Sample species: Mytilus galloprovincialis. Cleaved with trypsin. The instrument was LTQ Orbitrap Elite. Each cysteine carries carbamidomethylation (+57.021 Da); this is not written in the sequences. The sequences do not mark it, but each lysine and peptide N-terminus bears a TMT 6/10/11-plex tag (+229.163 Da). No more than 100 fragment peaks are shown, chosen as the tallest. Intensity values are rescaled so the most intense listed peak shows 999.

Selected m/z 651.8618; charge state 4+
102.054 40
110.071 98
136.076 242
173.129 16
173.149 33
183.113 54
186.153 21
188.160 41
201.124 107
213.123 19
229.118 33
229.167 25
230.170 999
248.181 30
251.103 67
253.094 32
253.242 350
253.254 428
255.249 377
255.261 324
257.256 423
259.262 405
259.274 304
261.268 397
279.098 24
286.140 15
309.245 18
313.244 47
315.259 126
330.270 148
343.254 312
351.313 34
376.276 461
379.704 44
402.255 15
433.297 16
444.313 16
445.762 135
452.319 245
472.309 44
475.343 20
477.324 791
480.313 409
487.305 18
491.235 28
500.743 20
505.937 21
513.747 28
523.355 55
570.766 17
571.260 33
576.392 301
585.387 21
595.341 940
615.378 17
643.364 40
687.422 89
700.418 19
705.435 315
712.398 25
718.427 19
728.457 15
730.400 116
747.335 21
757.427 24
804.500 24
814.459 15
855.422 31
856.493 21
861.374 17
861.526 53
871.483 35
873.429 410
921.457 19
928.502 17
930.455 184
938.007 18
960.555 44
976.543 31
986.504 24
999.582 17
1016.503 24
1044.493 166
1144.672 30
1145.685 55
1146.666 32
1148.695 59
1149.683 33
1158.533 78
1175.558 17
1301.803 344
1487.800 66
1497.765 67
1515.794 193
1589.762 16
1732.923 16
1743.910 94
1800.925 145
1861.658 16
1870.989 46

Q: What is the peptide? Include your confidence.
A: LHDYDGNNKLDGVEVTK [firm, 99%]

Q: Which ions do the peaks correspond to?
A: 102.054 [immonium E] | 110.071 [immonium H] | 136.076 [immonium Y] | 173.129 [VT-CO internal] | 183.113 [VT-H2O internal] | 201.124 [VT internal] | 229.118 [LD internal] | 230.170 [whole tag] | 251.103 [DY-CO internal] | 253.094 [HD internal] | 279.098 [DY internal] | 286.140 [LDG internal] | 315.259 [a1] | 343.254 [b1] | 376.276 [y1] | 379.704 [b4++] | 444.313 [NK-CO internal] | 452.319 [a2] | 472.309 [NK internal] | 477.324 [y2] | 480.313 [b2] | 505.937 [b9+++] | 513.747 [b7-H2O++] | 570.766 [b8-H2O++] | 571.260 [b8-NH3++] | 576.392 [y3] | 595.341 [b3] | 687.422 [y4-H2O] | 700.418 [NKLD internal] | 705.435 [y4] | 804.500 [y5] | 855.422 [b5-H2O] | 861.526 [y6] | 873.429 [b5] | 930.455 [b6] | 976.543 [y7] | 1016.503 [a7] | 1044.493 [b7] | 1158.533 [b8] | 1487.800 [a9] | 1515.794 [b9] | 1743.910 [b11] | 1800.925 [b12]

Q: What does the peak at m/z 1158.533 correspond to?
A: The annotation at m/z 1158.533 is b8, which stands for the first 8 residues (LHDYDGNN), charge 1+.